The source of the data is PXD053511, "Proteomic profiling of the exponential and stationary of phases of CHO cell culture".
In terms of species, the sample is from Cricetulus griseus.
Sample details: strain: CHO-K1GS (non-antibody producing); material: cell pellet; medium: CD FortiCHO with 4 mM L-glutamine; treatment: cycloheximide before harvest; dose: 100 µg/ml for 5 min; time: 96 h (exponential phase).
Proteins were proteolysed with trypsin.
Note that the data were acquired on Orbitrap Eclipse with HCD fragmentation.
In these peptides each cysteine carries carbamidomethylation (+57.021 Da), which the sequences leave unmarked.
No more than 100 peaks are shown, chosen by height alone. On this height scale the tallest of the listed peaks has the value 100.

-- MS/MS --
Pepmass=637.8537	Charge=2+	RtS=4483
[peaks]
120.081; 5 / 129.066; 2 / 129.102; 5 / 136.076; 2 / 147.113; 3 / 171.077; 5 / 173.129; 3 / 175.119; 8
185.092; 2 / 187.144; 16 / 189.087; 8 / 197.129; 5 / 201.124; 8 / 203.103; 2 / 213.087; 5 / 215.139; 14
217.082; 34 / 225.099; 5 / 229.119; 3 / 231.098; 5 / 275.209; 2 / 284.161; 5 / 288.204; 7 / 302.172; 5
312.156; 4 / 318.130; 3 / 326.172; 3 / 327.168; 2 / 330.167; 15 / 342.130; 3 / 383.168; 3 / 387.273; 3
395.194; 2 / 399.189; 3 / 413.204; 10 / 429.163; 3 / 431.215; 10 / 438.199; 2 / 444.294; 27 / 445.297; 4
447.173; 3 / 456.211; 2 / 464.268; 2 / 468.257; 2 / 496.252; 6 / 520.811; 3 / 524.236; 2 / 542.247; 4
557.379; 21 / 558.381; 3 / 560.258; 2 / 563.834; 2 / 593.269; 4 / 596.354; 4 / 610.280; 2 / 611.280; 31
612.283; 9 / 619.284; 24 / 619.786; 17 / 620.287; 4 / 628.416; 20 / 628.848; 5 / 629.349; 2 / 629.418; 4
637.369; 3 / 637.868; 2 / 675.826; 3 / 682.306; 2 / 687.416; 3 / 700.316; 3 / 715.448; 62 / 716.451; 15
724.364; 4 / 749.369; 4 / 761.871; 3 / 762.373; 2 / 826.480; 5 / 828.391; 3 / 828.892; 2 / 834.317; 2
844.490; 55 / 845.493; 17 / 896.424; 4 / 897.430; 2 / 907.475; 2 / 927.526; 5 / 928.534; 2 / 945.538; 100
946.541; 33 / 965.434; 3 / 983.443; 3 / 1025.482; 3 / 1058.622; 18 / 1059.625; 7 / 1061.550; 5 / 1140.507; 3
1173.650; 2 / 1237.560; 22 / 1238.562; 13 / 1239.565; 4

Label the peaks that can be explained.
175.119 = y1 | 288.204 = y2 | 387.273 = y3 | 444.294 = y4 | 557.379 = y5 | 628.416 = y6 | 715.448 = y7 | 844.490 = y8 | 945.538 = y9 | 1058.622 = y10 | 1173.650 = y11 | 217.082 = b2 | 330.167 = b3 | 431.215 = b4 | 560.258 = b5 | 826.480 = y8-H2O | 927.526 = y9-H2O | 464.268 = y9-H2O 2+ | 520.811 = y10-H2O 2+ | 312.156 = b3-H2O | 413.204 = b4-H2O | 542.247 = b5-H2O | 700.316 = b7-H2O | 189.087 = a2 | 302.172 = a3 | 628.848 = precursor-H2O 2+ | 187.144 = internal IT-CO | 197.129 = internal IT-H2O | 201.124 = internal DI-CO | 203.103 = internal TE-CO | 213.087 = internal TE-H2O | 215.139 = internal IT | 229.119 = internal DI | 231.098 = internal TE | 318.130 = internal TES | 445.297 = y4 isotope | 558.381 = y5 isotope | 629.349 = precursor-H2O 2+ isotope | 629.418 = y6 isotope | 716.451 = y7 isotope | 845.493 = y8 isotope | 928.534 = y9-H2O isotope | 946.541 = y9 isotope | 1059.625 = y10 isotope

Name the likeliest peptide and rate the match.
TDITESALGVLR, probability 99%
Likely interfering peptide: HSTGIDIGDSLTIPDEFTEDEKK (4+, m/z 637.56): 147.113 = y1 | 225.099 = b2 | 275.209 = y2 | 383.168 = b4 | 496.252 = b5 | 611.280 = b6 | 724.364 = b7 | 749.369 = y6 | 983.443 = b10 | 1025.482 = y8 | 1140.507 = y9 | 1237.560 = y10